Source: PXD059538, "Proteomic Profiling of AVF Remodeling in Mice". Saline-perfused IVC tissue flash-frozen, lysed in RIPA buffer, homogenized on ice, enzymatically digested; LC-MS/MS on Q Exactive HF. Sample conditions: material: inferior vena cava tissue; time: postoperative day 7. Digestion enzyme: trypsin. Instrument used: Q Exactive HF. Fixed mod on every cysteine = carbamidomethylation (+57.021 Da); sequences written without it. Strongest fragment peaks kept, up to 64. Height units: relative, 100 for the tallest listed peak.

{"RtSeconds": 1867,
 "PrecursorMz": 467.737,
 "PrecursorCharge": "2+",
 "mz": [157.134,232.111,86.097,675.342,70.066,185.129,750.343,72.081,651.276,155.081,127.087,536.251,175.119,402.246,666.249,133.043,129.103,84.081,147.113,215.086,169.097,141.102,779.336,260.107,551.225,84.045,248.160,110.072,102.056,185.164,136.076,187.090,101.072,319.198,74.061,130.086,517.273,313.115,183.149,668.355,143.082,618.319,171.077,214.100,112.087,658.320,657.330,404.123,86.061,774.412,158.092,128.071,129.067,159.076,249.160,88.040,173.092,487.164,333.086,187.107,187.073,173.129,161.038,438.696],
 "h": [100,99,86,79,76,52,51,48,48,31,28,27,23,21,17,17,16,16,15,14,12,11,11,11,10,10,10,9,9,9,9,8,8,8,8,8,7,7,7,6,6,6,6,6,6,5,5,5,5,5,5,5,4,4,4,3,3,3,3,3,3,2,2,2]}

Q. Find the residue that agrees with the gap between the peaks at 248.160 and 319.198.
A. The separation is 71.038, consistent with alanine (A) at residue mass 71.037.

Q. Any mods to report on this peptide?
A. None to report.

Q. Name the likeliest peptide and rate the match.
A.
1. ALVDGCATK 99%

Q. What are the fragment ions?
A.
- immonium V, 72.081
- immonium T, 74.061
- immonium K-NH3, 84.081
- immonium L/I, 86.097
- immonium D, 88.040
- y(1)-H2O, 129.103
- y(1)-NH3, 130.086
- immonium C(cam), 133.043
- y(1), 147.113
- a(2), 157.134
- b(2), 185.129
- y(2), 248.160
- y(3), 319.198
- int DGC, 333.086
- int DGCA, 404.123
- y(5), 536.251
- y(6), 651.276
- y(7), 750.343
Likely interfering peptide: CVGTDLNR [z=2] - y(1) 175.119, b(2) 260.107, y(3) 402.246, y(4) 517.273, y(5) 618.319, y(6) 675.342, y(7) 774.412